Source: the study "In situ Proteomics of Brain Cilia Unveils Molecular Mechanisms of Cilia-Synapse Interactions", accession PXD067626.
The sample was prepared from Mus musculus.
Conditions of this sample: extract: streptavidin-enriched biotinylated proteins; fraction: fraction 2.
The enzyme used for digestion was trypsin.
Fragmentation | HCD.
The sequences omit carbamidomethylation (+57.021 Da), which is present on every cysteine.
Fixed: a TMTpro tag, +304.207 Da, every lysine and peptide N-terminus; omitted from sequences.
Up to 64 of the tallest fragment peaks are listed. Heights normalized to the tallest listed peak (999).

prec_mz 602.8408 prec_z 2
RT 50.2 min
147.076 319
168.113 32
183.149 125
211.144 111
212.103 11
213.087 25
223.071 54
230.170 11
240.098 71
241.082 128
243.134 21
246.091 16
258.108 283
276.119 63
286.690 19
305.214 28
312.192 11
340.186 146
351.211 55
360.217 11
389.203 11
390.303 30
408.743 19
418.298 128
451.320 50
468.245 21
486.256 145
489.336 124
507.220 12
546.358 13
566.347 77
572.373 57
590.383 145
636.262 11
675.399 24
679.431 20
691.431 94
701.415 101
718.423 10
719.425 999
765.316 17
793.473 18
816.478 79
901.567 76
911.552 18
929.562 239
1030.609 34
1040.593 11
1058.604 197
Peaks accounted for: 147.076 is y1, 276.119 is y2, 389.203 is y3, 486.256 is y4, 418.298 is b1, 489.336 is b2, 590.383 is b3, 719.425 is b4, 816.478 is b5, 929.562 is b6, 1058.604 is b7, 258.108 is y2-H2O, 468.245 is y4-H2O, 572.373 is b3-H2O, 701.415 is b4-H2O, 911.552 is b6-H2O, 1040.593 is b7-H2O, 390.303 is a1, 691.431 is a4, 901.567 is a6, 1030.609 is a7, 183.149 is internal-PL-CO, 211.144 is internal-PL, 243.134 is internal-LE, 340.186 is internal-EPL, 305.214 is intact tag
Best match: LATEPLEQ (firm, 99%)
Mods: only the fixed ones
Chemical formula: C47[13C]7H90N10[15N]2O18
Matched intensity: 83%
Backbone bonds with an ion: 7 of 7
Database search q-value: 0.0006
From protein: Cysteine--tRNA ligase, cytoplasmic (Cars1, Q9ER72)
Termini: one end was not made by the enzyme